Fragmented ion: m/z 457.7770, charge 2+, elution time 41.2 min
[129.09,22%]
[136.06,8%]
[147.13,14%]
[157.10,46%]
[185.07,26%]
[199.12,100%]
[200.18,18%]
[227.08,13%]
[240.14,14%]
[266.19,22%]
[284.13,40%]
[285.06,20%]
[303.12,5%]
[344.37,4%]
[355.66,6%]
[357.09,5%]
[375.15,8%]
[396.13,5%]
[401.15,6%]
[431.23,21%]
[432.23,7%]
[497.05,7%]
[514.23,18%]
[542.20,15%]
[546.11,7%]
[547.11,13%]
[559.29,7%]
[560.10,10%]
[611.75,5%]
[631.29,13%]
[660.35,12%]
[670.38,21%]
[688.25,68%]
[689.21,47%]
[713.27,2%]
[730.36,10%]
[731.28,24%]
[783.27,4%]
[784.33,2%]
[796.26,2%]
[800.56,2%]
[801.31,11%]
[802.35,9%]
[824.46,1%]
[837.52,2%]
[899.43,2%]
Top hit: ILKEFHK
Posterior probability: 0.99
PTMs: none
Molecular formula: C44H71N11O10
Precursor mass error: +1.0 ppm
Backbone bonds with an ion: 6 of 6
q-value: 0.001
From protein: DEP domain-containing protein 4 (depdc4.L, A0A1L8GY04)
Protein positions: 497-503
Taxon: Xenopus laevis
Order not fixed by the main ion series: none
Peak annotations: 129.09 y1-H2O | 147.13 y1 | 199.12 a2 | 227.08 b2 | 266.19 y2-H2O | 284.13 y2 | 401.15 y6++ | 431.23 y3 | 432.23 y3 iso1 | 542.20 y4-H2O | 560.10 y4 | 631.29 b5 | 670.38 y5-H2O | 688.25 y5 | 783.27 y6-H2O | 801.31 y6

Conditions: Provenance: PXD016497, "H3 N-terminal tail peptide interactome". Source species: Xenopus laevis. Digest: trypsin. The mass spectrometer used was Orbitrap Fusion, with HCD as the fragmentation method. Fragment m/z values are accurate only to about 0.5.